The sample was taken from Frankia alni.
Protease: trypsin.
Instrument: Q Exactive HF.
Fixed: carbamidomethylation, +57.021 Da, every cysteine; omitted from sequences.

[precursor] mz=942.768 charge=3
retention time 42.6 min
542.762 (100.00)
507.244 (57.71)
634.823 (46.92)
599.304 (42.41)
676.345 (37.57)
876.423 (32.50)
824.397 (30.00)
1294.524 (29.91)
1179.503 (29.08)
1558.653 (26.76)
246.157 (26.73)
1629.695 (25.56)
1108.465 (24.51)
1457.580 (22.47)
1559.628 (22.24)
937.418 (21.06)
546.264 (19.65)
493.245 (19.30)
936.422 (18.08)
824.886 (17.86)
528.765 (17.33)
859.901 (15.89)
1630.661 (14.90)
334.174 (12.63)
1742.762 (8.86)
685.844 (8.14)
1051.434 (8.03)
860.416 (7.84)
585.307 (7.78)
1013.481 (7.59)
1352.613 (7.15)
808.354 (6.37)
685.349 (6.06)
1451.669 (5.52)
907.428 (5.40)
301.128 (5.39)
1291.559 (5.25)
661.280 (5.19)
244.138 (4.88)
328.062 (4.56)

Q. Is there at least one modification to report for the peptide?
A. No, there is none to report.

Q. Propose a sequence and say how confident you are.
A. RSPGSLYDHALATYDAGDQFDQGDAR
Reliability: probable

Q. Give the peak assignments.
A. 244.138 b2; 246.157 y2; 507.244 b9^2+; 542.762 b10^2+; 546.264 y5; 599.304 b11^2+; 634.823 b12^2+; 661.280 y6; 676.345 b13-18^2+; 685.349 b13^2+; 685.844 b13^2+ M+1; 808.354 y7; 824.397 b15^2+; 859.901 b16^2+; 876.423 b8; 936.422 y8; 937.418 b18-17^2+; 1013.481 b9; 1051.434 y9; 1108.465 y10; 1179.503 y11; 1294.524 y12; 1457.580 y13; 1558.653 y14; 1629.695 y15; 1742.762 y16

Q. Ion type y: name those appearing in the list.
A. y2, y5, y6, y7, y8, y9, y10, y11, y12, y13, y14, y15 and y16.

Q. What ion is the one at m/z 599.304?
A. m/z 599.304, ion b11^2+, the first 11 residues (RSPGSLYDHAL), charge 2+.

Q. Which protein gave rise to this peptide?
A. Argininosuccinate synthase (argG, Q0RFB2), residues 353 to 378.

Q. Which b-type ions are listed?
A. b2, b8, b9, b10, b11, b12, b13, b15 and b16.